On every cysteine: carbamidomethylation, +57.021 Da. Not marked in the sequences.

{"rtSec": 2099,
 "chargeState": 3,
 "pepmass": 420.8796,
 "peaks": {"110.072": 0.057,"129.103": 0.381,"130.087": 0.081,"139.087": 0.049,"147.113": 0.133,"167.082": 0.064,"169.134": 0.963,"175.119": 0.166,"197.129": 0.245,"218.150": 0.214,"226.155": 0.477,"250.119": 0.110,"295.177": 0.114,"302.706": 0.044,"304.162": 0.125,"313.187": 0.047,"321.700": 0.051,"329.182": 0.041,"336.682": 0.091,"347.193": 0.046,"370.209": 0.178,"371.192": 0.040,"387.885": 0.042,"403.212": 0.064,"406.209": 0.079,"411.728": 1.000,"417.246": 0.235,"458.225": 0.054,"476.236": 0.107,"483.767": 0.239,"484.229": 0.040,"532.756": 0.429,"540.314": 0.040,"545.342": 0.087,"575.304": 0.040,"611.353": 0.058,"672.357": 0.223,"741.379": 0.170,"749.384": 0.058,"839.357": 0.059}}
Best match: PVPKS(ph)PVEEAK, almost certain, 99%
PTMs: phosphorylation on S5
Molecular formula: C53H90N13O20P
Monoisotopic mass: 1259.6163 Da
Error: +0.6 ppm
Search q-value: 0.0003
Precursor neutral mass: 1259.617 Da
Cleavage: one end was not made by the enzyme
Order not shown by the fragments: P1-V2
Peak annotations: 169.134 a(2), 226.155 int PK, 532.756 y(9) 2+, 129.103 y(1)-H2O, 197.129 b(2), 483.767 y(9)-H3PO4 2+, 672.357 y(6), 218.150 y(2), 741.379 y(7)-H3PO4, 147.113 y(1), 476.236 y(4), 336.682 y(6) 2+, 130.087 y(1)-NH3, 839.357 y(7), 458.225 y(4)-H2O, 347.193 y(3), 329.182 y(3)-H2O, 575.304 y(5), 484.229 y(8) 2+, 371.192 y(7)-H3PO4 2+

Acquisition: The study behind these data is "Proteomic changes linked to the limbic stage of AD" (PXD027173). Organism of origin: Homo sapiens. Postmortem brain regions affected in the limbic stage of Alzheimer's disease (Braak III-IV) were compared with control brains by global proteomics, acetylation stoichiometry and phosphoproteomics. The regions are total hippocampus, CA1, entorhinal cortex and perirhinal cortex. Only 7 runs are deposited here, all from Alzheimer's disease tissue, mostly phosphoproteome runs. Recorded for this sample: material: brain tissue, hippocampal formation; clinical group: Alzheimer's disease (Braak stage III-IV); extract: Fe(III)-IMAC phosphopeptide enrichment. The peptides come from proteins digested with trypsin. Instrument = Q Exactive HF; fragmentation = HCD.